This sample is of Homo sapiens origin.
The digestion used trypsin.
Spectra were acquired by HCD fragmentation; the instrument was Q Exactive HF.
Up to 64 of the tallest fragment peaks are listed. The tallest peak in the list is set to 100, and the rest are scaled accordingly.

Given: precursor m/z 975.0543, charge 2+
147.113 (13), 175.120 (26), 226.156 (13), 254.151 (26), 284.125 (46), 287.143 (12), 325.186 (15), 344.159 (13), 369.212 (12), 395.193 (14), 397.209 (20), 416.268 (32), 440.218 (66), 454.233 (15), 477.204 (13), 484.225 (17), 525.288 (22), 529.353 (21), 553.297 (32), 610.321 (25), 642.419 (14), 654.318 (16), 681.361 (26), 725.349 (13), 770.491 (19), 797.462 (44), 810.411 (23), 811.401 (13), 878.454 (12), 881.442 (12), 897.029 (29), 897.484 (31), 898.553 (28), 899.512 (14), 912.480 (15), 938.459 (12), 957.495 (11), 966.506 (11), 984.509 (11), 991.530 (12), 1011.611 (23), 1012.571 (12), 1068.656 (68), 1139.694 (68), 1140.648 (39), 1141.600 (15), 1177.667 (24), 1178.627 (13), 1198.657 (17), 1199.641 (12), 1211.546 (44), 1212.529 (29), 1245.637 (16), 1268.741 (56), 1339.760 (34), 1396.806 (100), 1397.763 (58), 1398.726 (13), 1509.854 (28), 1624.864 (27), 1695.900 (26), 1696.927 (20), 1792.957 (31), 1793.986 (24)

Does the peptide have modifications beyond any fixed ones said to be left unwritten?
Yes, the peptide bears carbamidomethylation on the N-terminus.

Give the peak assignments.
y1+ at 175.120, y4+ at 416.268, y5+ at 529.353, y6+ at 642.419, y7+ at 770.491, y8+ at 898.553, y10+ at 1068.656, y11+ at 1139.694, y12+ at 1268.741, y13+ at 1339.760, y14+ at 1396.806, y15+ at 1509.854, y18+ at 1792.957, b2+ at 254.151, b3+ at 325.186, b4+ at 440.218, b5+ at 553.297, b6+ at 610.321, b7+ at 681.361, b8+ at 810.411, b9+ at 881.442, b10+ at 938.459, a2+ at 226.156, PAD internal at 284.125, PADL internal at 397.209, PADLG internal at 454.233

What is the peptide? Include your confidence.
{"(+57.02)-VPADLGAEAGLQQLLGALR": 0.85}